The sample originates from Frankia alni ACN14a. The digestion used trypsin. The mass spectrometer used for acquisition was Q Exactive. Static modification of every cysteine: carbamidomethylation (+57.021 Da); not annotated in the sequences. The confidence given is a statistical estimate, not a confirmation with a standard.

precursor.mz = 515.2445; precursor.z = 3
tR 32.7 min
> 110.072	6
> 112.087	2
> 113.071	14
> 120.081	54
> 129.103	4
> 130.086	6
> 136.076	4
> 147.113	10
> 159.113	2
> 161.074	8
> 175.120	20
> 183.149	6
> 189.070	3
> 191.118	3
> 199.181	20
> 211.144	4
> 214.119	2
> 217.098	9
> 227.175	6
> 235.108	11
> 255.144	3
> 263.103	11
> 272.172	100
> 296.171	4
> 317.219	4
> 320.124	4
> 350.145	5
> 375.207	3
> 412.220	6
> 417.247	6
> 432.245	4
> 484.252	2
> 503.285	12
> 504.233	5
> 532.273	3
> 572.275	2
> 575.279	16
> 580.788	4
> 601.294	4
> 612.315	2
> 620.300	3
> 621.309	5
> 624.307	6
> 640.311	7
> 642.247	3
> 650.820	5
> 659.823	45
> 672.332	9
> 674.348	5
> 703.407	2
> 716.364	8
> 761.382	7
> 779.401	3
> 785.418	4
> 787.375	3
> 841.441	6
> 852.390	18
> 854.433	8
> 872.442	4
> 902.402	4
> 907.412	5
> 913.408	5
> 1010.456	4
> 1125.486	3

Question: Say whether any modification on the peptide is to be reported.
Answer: No, none.

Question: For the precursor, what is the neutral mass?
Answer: It comes to 1542.712 Da, via (m/z − 1.00728) × 3.

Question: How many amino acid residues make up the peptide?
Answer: 13 residues.

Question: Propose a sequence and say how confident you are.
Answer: FDGTPLYEHPDPR
Certainty: 0.99
Not ruled out: -

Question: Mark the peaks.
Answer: {"immonium H": 110.072, "immonium R-NH3": 112.087, "immonium F": 120.081, "immonium Y": 136.076, "y_1": 175.120, "a_2": 235.108, "y_2-NH3": 255.144, "b_2": 263.103, "y_2": 272.172, "b_3": 320.124, "internal HPD": 350.145, "y_4": 484.252, "y_5": 621.309, "internal PLYEH": 640.311, "y_7": 913.408}

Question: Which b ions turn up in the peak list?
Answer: b2 and b3.

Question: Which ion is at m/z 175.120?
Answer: m/z 175.120 represents y_1, namely the last residue (R), charge 1+.

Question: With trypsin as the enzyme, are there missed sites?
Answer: It has none.

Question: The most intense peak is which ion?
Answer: m/z 272.172 = y_2; the last 2 residues (PR), charge 1+.